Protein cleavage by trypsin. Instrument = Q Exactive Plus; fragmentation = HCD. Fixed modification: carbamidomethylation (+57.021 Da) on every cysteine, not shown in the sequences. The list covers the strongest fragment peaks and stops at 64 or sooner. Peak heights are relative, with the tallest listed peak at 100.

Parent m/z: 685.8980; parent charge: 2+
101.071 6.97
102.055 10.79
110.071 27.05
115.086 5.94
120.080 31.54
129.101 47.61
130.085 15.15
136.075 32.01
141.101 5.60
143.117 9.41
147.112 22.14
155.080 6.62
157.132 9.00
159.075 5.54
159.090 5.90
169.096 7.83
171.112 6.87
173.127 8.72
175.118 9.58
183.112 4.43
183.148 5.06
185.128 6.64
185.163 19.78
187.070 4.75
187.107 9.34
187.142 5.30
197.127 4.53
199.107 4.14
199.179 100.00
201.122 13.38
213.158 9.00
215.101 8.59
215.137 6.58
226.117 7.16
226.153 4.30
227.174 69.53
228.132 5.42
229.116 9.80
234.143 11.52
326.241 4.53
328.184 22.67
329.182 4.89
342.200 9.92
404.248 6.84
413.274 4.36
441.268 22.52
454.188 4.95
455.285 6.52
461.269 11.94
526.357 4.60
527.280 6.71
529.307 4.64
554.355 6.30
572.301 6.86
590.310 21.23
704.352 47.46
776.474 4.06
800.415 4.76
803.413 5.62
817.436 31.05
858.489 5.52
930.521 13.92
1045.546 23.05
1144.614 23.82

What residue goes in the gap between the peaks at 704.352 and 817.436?
Subtraction gives 113.084, which matches the residue mass of leucine or isoleucine (L/I) (113.084).

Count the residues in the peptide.
It contains 13 residues.

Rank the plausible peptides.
{"LIVDLINEGGISK": "confident, 99%"}

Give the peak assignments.
102.055 E immonium; 129.101 y1-H2O; 130.085 y1-NH3; 143.117 int(GI-CO); 147.112 y1; 159.075 int(EG-CO); 171.112 int(GI); 173.127 int(IS-CO); 183.112 int(IS-H2O); 185.163 int(IV-CO); 187.070 int(EG); 187.107 int(VD-CO); 199.179 a2; 201.122 int(IS); 213.158 int(IV); 215.101 int(VD); 227.174 b2; 228.132 int(IN); 229.116 int(DL); 234.143 y2; 326.241 b3; 328.184 int(IVD); 342.200 int(DLI); 404.248 y4; 413.274 a4; 441.268 b4; 461.269 y5; 526.357 a5; 554.355 b5; 572.301 y6-H2O; 590.310 y6; 704.352 y7; 800.415 y8-NH3; 817.436 y8; 930.521 y9; 1045.546 y10; 1144.614 y11

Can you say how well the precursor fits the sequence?
By calculation the m/z is 685.8981, which means an error of -0.2 ppm.